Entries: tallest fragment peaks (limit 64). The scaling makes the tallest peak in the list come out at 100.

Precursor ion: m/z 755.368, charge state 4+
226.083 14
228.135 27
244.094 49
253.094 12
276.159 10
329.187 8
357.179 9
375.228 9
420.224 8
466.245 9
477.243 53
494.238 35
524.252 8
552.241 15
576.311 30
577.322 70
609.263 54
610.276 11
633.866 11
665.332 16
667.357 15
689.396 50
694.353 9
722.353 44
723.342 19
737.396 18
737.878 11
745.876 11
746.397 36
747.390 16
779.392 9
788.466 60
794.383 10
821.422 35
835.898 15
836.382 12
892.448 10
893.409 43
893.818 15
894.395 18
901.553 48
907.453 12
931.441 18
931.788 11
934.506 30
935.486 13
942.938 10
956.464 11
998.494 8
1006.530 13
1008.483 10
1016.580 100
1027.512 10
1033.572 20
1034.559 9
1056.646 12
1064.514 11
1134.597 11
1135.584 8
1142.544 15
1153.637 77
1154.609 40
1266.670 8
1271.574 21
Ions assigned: 276.159 (y(2) +EK); 375.228 (y(3) +V); 956.464 (y(8)); 1027.512 (y(9) +A); 1142.544 (y(10) +D); 1271.574 (y(11) +E); 835.898 (y(15)^2); 893.409 (y(16)^2 +N[Deamidated]); 942.938 (y(17)^2 +V); 228.135 (b(3) +AGV); 779.392 (b(8)); 892.448 (b(9) +L); 1134.597 (b(11) +IE); 694.353 (b(14)-H2O^2)
First choice: AGVLADDHLIEVN[Deamidated]GENVEDASHEEVVEK
Confidence: likely
Lower-ranked matches: AGVLADDHLIEVNGEN[Deamidated]VEDASHEEVVEK, unlikely
Localization is not certain.

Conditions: Organism: Homo sapiens. Sample details: material: kidney biopsy, formalin-fixed paraffin-embedded; clinical group: focal segmental glomerulosclerosis (children). Peptides were generated by digestion with trypsin. Recorded with HCD fragmentation (instrument: Q Exactive HF).